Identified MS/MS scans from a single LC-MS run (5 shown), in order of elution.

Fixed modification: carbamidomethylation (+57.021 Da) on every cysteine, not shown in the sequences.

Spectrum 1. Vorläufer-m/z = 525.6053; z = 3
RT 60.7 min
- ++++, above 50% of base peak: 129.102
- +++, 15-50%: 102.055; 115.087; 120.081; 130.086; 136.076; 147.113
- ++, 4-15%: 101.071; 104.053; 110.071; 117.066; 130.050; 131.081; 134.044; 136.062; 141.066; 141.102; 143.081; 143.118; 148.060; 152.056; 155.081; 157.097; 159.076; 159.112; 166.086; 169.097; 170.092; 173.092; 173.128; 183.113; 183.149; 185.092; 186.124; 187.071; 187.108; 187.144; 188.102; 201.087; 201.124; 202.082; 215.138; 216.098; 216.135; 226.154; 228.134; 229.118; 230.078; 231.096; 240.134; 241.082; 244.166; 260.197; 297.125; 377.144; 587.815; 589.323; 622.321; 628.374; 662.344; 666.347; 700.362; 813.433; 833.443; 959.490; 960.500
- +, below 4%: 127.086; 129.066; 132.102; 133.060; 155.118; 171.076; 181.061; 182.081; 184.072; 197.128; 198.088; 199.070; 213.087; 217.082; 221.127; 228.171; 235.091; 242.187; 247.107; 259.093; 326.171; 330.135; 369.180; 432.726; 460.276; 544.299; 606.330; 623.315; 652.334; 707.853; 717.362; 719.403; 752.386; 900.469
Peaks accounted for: 147.113 y1 +K, 260.197 y2 +L, 460.276 y4 +EA, 589.323 y5 +E, 959.490 y8 +EQI, 544.299 y9^2 +K, 587.815 y10^2 +S, 652.334 y11^2 +E, 752.386 y13^2 +AE, 143.081 b2 +AA, 129.102 y1-H2O, 130.086 y1-NH3, 242.187 y2-H2O, 813.433 y7-NH3, 707.853 y12-H2O^2, 115.087 a2, 101.071 imm. Q, 102.055 imm. E, 960.500 y8 13C
ID: AAEESKEQIEEALK
Probability: 90%

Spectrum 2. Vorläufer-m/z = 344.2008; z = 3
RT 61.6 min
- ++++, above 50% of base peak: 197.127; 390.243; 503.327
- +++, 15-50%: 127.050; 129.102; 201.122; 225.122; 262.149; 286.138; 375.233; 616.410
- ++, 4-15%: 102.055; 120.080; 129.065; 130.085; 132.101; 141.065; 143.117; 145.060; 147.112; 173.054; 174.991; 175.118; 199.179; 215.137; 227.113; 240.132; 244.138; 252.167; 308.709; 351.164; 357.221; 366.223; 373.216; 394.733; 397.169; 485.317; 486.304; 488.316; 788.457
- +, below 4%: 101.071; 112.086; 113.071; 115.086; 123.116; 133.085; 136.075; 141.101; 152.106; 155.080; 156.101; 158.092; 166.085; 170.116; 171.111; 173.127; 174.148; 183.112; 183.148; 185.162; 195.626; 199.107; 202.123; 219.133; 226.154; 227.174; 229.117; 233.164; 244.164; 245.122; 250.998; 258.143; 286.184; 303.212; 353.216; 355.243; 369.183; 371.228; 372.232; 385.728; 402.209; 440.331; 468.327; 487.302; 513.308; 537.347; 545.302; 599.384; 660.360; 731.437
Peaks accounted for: 147.112 y1 +K, 303.212 y2 +R, 390.243 y3 +S, 195.626 y3^2, 503.327 y4 +I, 252.167 y4^2, 616.410 y5 +I, 308.709 y5^2, 731.437 y6 +D, 366.223 y6^2, 788.457 y7 +G, 394.733 y7^2, 129.102 y1-H2O, 130.085 y1-NH3, 286.184 y2-NH3, 372.232 y3-H2O, 373.216 y3-NH3, 485.317 y4-H2O, 486.304 y4-NH3, 599.384 y5-NH3, 385.728 y7-H2O^2, 225.122 b2-H2O, 397.169 b4-H2O, 102.055 a1, 215.137 a2, 143.117 int LG-CO, 145.060 int GD-CO, 171.111 int LG, 173.054 int GD, 173.127 int IS-CO, 183.112 int IS-H2O, 199.179 int II-CO, 201.122 int IS, 227.174 int II, 229.117 int DI, 244.138 int SR, 286.138 int LGD, 357.221 int ISR, 112.086 imm. R-NH3
ID: ELGDIISRK
Probability: 99%

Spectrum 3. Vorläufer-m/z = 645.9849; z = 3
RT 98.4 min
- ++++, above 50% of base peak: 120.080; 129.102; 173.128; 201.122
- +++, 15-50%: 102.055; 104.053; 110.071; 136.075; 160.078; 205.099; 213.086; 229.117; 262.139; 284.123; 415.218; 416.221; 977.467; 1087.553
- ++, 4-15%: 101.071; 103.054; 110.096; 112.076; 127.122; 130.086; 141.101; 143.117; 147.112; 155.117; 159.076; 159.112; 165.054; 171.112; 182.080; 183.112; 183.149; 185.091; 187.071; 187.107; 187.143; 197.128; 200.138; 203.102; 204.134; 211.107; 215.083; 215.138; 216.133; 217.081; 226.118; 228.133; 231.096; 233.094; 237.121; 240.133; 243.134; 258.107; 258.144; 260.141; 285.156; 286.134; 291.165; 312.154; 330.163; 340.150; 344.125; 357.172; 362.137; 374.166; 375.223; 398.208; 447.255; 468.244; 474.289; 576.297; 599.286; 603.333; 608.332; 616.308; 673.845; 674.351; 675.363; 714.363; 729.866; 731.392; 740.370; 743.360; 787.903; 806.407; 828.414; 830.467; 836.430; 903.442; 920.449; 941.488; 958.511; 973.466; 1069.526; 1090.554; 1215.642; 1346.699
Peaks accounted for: 147.112 y1 +K, 262.139 y2 +D, 375.223 y3 +L, 474.289 y4 +V, 603.333 y5 +E, 731.392 y6 +Q, 830.467 y7 +V, 958.511 y8 +Q, 1087.553 y9 +E, 1215.642 y10 +K, 608.332 y10^2, 1346.699 y11 +M, 673.845 y11^2, 787.903 y13^2 +VE, 233.094 b2 +MT, 362.137 b3 +E, 129.102 y1-H2O, 130.086 y1-NH3, 714.363 y6-NH3, 941.488 y8-NH3, 729.866 y12-NH3^2, 215.083 b2-H2O, 344.125 b3-H2O, 205.099 a2, 101.071 imm. Q, 102.055 imm. E, 104.053 imm. M, 674.351 y11^2 13C
ID: MTEVEMKEQVQEVLDK
Probability: 99%

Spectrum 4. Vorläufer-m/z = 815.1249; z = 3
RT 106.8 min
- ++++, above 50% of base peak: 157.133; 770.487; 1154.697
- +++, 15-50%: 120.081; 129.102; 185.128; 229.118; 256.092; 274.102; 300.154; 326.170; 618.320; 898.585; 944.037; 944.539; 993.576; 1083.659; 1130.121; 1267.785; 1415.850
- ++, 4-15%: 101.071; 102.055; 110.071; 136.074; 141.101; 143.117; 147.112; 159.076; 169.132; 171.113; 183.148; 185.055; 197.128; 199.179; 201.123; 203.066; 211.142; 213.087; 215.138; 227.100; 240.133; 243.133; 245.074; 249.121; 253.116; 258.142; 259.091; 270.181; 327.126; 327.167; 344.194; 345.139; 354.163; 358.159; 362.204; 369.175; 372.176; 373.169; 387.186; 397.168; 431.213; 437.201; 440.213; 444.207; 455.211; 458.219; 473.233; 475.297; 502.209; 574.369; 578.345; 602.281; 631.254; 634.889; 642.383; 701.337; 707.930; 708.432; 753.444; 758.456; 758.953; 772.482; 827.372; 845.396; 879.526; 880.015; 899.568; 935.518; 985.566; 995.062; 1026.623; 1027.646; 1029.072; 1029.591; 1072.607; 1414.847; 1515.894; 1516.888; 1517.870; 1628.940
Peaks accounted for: 147.112 y1 +K, 475.297 y4 +TRA, 574.369 y5 +V, 770.487 y7 +PV, 898.585 y8 +K, 1026.623 y9 +Q, 1083.659 y10 +G, 1154.697 y11 +A, 1267.785 y12 +I, 1414.847 y13 +F, 707.930 y13^2, 1515.894 y14 +T, 758.456 y14^2, 879.526 y16^2 +EL, 944.037 y17^2 +E, 993.576 y18^2 +V, 1029.072 y19^2 +A, 1072.607 y20^2 +S, 1130.121 y21^2 +D, 185.128 b2 +AI, 300.154 b3 +D, 387.186 b4 +S, 458.219 b5 +A, 129.102 y1-H2O, 201.123 y2-NH3, 369.175 b4-H2O, 440.213 b5-H2O, 157.133 a2, 143.117 int AV-CO, 159.076 int SA, 169.132 int PV-CO, 171.113 int AV, 185.055 int DS-H2O, 197.128 int PV, 203.066 int DS, 215.138 int LT, 229.118 int ID, 240.133 int SAV-H2O, 243.133 int EL, 249.121 int TF, 256.092 int DSA-H2O, 258.142 int SAV, 259.091 int EE, 274.102 int DSA, 344.194 int LTF-H2O, 354.163 int EEL-H2O, 358.159 int VEE, 362.204 int LTF, 372.176 int EEL, 373.169 int DSAV, 101.071 imm. Q, 102.055 imm. E, 120.081 imm. F, 708.432 y13^2 13C, 758.953 y14^2 13C, 944.539 y17^2 13C, 1415.850 y13 13C, 1516.888 y14 13C
ID: AIDSAVEELTFIAGQKPVVTRAK
Probability: 99%

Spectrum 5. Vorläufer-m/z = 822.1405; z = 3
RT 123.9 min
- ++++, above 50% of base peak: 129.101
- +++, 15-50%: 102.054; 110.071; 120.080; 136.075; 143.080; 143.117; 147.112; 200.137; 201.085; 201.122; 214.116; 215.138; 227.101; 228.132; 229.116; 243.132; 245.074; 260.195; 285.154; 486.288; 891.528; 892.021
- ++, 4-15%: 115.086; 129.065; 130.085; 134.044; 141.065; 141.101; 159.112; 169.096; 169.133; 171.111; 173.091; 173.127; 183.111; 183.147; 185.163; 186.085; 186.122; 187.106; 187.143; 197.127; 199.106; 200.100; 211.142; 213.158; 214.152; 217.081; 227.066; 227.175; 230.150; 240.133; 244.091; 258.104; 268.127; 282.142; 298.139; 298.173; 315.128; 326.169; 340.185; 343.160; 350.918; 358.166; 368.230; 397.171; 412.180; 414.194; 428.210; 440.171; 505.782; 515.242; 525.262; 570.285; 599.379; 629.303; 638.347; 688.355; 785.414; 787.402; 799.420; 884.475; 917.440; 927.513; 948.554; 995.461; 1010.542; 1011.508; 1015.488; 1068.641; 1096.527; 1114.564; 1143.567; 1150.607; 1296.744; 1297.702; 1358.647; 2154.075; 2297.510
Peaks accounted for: 147.112 y1 +K, 260.195 y2 +L, 486.288 y4 +PE, 599.379 y5 +L, 891.528 y18^2, 143.080 b2 +AA, 214.116 b3 +A, 343.160 b4 +E, 570.285 b6 +NI, 129.101 y1-H2O, 130.085 y1-NH3, 440.171 b5-NH3, 115.086 a2, 186.122 a3, 102.054 imm. E
ID: AAAENIIPTSTGAAKAVSLVLPELK
Probability: 90%

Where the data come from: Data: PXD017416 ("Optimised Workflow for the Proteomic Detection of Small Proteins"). The origin of the sample is Bacillus subtilis subsp. subtilis str. 168. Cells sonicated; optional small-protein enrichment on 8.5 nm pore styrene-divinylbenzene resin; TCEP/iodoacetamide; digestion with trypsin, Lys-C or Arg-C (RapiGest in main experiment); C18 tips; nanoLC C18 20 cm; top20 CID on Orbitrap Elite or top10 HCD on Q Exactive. Experimental condition: strain: 168 trp+; material: cells (intracellular proteins); extract: Lys-C digest; method: Q Exactive, HCD. The proteins had been digested by trypsin. Fragmentation was carried out by HCD.